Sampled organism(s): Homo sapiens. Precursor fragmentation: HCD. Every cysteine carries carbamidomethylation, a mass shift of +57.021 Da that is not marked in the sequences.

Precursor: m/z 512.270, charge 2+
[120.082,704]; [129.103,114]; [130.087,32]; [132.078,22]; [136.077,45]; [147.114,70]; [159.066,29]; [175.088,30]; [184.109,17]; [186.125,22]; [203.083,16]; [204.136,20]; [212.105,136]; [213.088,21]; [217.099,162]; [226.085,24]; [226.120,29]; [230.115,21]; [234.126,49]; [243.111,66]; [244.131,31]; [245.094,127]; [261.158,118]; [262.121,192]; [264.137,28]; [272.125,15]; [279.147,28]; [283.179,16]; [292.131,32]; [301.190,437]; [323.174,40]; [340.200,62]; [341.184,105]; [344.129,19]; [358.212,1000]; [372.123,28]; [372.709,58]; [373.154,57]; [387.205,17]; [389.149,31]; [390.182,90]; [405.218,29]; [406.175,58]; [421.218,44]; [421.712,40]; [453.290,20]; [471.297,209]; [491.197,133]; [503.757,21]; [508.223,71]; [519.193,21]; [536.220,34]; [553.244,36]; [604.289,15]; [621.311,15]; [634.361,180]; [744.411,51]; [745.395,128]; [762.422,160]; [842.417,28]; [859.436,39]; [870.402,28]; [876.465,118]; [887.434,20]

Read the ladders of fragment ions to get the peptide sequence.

Precursor m/z = 512.270, charge = 2+, neutral mass = 1022.525 Da.

y-ion ladder, read starting at the C-terminus, from H2O plus a proton (19.018):
y1 147.114: +128.096 = K
y2 261.158: +114.044 = N
y3 358.212: +97.054 = P
y4 471.297: +113.085 = L/I
y5 634.361: +163.064 = Y
y6 762.422: +128.061 = Q
y7 876.465: +114.043 = N
Gap between the last y ion and the whole peptide (MH+): 147.07 = F

The b ions, taken from the N-terminus, build up from a proton (1.007):
b2 262.121: +261.114 = a gap that could be F + N
b3 390.182: +128.061 = Q
b4 553.244: +163.062 = Y

matched_peptide = FNQYLPNK; calculated_mass = 1022.519 Da. The mass differences alone cannot distinguish L from I.

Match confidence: 99%
Annotated peaks:
- y1, 147.11
- y2, 261.16
- y3, 358.21
- y4, 471.30
- y5, 634.36
- y6, 762.42
- y7, 876.47
- b2, 262.12
- b3, 390.18
- b4, 553.24
- y1-18, 129.10
- y1-17, 130.09
- y2-17, 244.13
- y3-18, 340.20
- y3-17, 341.18
- y6-17, 745.40
- y7-17, 859.44
- b2-17, 245.09
- b3-17, 373.15
- b4-17, 536.22
- a2, 234.13
- precursor-17(2+), 503.76
- internal-PN-28, 184.11
- internal-PN, 212.11
- internal-NQ, 243.11
- internal-QY-28, 264.14
- internal-QY, 292.13
- internal-QYL, 405.22
- internal-NQY, 406.18
- immonium F, 120.08
- immonium Y, 136.08